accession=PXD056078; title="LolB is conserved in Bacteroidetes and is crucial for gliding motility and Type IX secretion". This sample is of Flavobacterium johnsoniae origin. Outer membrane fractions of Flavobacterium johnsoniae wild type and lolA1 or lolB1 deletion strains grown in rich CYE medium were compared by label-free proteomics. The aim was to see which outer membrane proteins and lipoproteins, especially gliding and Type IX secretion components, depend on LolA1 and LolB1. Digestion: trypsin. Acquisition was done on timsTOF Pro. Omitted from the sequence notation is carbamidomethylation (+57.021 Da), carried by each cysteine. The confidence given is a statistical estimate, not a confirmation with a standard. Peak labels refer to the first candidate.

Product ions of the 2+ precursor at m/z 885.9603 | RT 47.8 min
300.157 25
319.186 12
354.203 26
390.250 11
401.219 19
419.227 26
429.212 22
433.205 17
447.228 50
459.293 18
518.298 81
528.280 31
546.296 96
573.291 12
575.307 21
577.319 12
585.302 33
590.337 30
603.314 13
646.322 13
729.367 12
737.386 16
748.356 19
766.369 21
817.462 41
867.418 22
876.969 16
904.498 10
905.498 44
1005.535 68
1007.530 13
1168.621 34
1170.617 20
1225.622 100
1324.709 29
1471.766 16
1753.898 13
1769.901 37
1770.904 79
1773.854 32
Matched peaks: 459.293 y4; 590.337 y5 +M; 817.462 y8 +GAV; 904.498 y9 +S; 1005.535 y10 +T; 1168.621 y11 +Y; 1225.622 y12 +G; 1324.709 y13 +V; 1471.766 y14 +F; 300.157 b3 +EGL; 447.228 b4 +F; 546.296 b5 +V; 603.314 b6 +G; 766.369 b7 +Y; 867.418 b8 +T; 429.212 b4-H2O; 528.280 b5-H2O; 585.302 b6-H2O; 748.356 b7-H2O; 419.227 a4; 518.298 a5; 876.969 precursor-H2O++; 1770.904 precursor
Proposed peptide: EGLFVGYTSGAVMQAIK (99%)
Modifications: none
Elemental formula: C80H127N19O24S
Mass error: +2.2 ppm
Cleavages seen: 9 of 16
Residues the ladder does not order: E1-L3, G10-V12, Q14-K17